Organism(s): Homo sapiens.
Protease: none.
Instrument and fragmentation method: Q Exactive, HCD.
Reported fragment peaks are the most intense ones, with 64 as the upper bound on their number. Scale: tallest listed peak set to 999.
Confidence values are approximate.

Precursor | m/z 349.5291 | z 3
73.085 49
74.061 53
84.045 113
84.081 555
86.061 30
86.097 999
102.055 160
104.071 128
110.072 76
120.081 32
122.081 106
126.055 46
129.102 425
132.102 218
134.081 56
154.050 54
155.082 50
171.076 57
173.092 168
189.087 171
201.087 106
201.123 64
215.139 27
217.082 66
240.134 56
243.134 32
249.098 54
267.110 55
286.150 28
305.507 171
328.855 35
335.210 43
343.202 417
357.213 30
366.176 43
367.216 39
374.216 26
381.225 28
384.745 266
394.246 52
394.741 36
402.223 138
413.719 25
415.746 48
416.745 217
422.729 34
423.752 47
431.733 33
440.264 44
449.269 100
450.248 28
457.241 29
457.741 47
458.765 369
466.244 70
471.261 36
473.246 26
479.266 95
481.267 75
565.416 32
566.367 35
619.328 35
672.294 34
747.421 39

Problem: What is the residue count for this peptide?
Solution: Residues: 9.

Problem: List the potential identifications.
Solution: AEVKEKTEL
ID confidence: very high

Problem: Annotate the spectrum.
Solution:
| m/z | ion |
|---|---|
| 74.061 | immonium T |
| 84.045 | immonium E-H2O |
| 84.081 | immonium K-NH3 |
| 86.097 | immonium L/I |
| 102.055 | immonium E |
| 132.102 | y1 |
| 173.092 | a2 |
| 201.087 | b2 |
| 243.134 | y2-H2O |
| 343.202 | b6++ |
| 357.213 | internal EVK |
| 374.216 | y6++ |
| 423.752 | y7++ |
| 479.266 | y8-H2O++ |
| 619.328 | y5 |
| 747.421 | y6 |

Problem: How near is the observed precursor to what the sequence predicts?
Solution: By calculation the m/z is 349.5291, which means an error of -0.1 ppm.

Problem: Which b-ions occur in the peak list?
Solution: b2 and b6.

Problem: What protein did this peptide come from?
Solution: Centromere protein F (CENPF, P49454), residues 2007 to 2015.

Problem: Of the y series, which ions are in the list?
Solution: y1, y5, y6 and y7.